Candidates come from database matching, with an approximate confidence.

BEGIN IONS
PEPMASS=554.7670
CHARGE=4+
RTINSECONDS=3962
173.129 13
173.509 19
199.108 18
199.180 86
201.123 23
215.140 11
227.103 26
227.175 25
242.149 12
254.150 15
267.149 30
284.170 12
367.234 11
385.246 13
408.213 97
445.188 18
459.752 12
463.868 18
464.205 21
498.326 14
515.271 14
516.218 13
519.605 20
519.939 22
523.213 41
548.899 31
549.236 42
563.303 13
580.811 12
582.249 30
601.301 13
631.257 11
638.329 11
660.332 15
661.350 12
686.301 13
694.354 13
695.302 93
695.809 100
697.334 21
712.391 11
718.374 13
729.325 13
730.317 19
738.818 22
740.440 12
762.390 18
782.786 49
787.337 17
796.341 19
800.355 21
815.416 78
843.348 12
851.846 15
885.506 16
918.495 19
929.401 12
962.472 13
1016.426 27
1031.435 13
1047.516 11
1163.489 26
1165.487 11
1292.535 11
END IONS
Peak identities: y2 284.170, y3 445.188, y4 582.249, y5 729.325, y6 800.355, y7 929.401, y8 1016.426, y9 1163.489, y10 1292.535, y11^2 695.302, y11^3 463.868, y12^2 738.818, b2 227.175, b4 385.246, b5 498.326, b7 740.440, y2-NH3 267.149, y11-H2O^2 686.301, y13-NH3^2 787.337, b4-H2O 367.234, a2 199.180, y11^3 M+1 464.205, y11^2 M+1 695.809
Best candidate: IIGTLQNSPEFSEAFHC(+58.01)HK
Match confidence: 0.99
Modified residues: carboxymethylation on C17; Mass error: +0.9 ppm; Neutral mass: 2215.039 Da

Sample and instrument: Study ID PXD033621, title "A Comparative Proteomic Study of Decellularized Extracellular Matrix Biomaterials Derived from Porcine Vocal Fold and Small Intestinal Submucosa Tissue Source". The sample is from Sus scrofa. Sample conditions: material: vocal fold; treatment: decellularized. The sample was digested using trypsin. For these measurements the instrument was Orbitrap Fusion.